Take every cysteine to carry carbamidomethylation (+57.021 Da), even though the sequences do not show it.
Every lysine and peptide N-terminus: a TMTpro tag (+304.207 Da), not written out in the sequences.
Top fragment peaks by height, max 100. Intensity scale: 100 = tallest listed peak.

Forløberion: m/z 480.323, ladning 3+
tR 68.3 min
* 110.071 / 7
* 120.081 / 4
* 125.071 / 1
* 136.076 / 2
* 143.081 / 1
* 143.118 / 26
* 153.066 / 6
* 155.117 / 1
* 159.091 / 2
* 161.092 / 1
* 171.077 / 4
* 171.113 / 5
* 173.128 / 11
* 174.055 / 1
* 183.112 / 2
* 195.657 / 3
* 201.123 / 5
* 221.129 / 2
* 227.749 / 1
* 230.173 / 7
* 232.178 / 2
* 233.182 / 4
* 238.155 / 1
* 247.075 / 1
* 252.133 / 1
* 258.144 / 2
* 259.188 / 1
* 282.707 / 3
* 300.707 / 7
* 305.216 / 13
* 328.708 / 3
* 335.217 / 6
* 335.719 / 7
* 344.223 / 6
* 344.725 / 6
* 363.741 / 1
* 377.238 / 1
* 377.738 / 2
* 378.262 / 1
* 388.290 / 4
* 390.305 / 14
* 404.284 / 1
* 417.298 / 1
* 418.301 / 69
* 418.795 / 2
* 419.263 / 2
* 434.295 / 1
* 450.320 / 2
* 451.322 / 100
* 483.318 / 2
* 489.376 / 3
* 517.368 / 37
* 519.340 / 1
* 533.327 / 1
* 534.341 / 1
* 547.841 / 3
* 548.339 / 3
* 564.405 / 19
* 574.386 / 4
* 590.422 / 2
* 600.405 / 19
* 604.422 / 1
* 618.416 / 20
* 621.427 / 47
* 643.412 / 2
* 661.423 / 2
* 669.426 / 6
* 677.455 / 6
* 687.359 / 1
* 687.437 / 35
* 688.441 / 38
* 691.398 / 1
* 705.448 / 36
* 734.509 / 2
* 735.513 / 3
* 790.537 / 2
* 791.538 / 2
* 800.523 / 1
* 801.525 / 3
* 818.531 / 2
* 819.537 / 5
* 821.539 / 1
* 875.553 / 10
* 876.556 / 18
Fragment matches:
| m/z | ion |
|---|---|
| 451.322 | y_1 |
| 564.405 | y_2 |
| 282.707 | y_2^2+ |
| 621.427 | y_3 |
| 734.509 | y_4 |
| 821.539 | y_5 |
| 418.301 | b_1 |
| 517.368 | b_2 |
| 618.416 | b_3 |
| 705.448 | b_4 |
| 818.531 | b_5 |
| 875.553 | b_6 |
| 434.295 | y_1-NH3 |
| 600.405 | b_3-H2O |
| 687.437 | b_4-H2O |
| 800.523 | b_5-H2O |
| 390.305 | a_1 |
| 489.376 | a_2 |
| 590.422 | a_3 |
| 677.455 | a_4 |
| 790.537 | a_5 |
| 143.118 | internal LG-CO |
| 171.113 | internal LG |
| 173.128 | internal VT-CO |
| 183.112 | internal VT-H2O |
| 201.123 | internal VT |
| 258.144 | internal SLG |
| 305.216 | whole tag |
Peptide: IVTSLGLK
How sure: 0.99
Modifications: only the fixed ones; Share of listed intensity explained: 70%; Backbone bonds with an ion: 7 of 7; Protein's organism: Homo sapiens; Observed mass: 1437.947 Da; Stretches of unproven order: none

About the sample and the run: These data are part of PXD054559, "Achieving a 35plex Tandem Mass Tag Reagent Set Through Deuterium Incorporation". The sample was obtained from Homo sapiens. Recorded for this sample: material: cells. enzyme=trypsin. The data were collected using HCD fragmentation.